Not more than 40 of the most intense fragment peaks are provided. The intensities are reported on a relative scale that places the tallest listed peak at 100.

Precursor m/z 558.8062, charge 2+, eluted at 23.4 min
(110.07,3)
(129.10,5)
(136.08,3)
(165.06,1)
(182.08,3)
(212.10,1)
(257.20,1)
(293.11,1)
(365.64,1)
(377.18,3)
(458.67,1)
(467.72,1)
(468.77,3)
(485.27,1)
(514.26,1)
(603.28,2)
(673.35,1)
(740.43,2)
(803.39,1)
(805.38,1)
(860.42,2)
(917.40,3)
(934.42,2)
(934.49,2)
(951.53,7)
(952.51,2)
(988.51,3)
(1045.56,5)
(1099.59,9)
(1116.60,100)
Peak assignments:
377.18 → y3 +PNF
603.28 → y5 +PE
860.42 → y7 +KE
988.51 → y8 +K
257.20 → b2 +KK
740.43 → b6
951.53 → b8 +PN
934.49 → b8-17
Best candidate: KKKEPEPNF (0.90)
PTMs: none
Formula: C51H81N13O15
Calculated mass: 1115.5975 Da
Explained intensity: 13%
Backbone bonds with an ion: 5 of 8
Protein: 26S proteasome non-ATPase regulatory subunit 1 (PSMD1, Q99460)
Organism: Homo sapiens

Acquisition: The sample was prepared from Homo sapiens. Conditions of this sample: material: primary tumor tissue (colon); clinical group: colorectal adenocarcinoma; extract: HLA class I peptides (W6/32 immunoprecipitation). No enzymatic digestion preceded the measurement of these peptides. The spectra were recorded on Orbitrap Ascend.